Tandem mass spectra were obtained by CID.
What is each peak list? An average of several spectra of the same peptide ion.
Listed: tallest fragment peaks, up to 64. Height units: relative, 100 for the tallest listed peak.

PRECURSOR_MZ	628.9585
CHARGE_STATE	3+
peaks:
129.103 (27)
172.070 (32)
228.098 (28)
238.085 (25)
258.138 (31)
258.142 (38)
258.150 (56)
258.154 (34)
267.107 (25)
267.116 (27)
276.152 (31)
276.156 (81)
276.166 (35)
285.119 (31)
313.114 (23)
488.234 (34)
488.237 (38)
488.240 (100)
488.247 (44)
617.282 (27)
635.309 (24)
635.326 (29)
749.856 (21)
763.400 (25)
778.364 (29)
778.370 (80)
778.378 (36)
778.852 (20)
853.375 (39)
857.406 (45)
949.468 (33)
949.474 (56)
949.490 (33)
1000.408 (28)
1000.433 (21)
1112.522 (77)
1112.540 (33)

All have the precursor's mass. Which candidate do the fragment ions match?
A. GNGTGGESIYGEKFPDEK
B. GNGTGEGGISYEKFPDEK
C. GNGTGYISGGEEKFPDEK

A: GNGTGGESIYGEKFPDEK.

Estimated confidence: 99%
Identified fragments: y1-H2O at 129.103; b2 at 172.070; y2-H2O at 258.142; y2 at 276.156; b4-NH3 at 313.114; y4 at 488.234; KFPD internal at 488.247; y5-H2O at 617.282; y5 at 635.309; y13++ at 749.856; y6 at 763.400; y14++ at 778.370; y16++ at 857.406; y8 at 949.468; y9 at 1112.522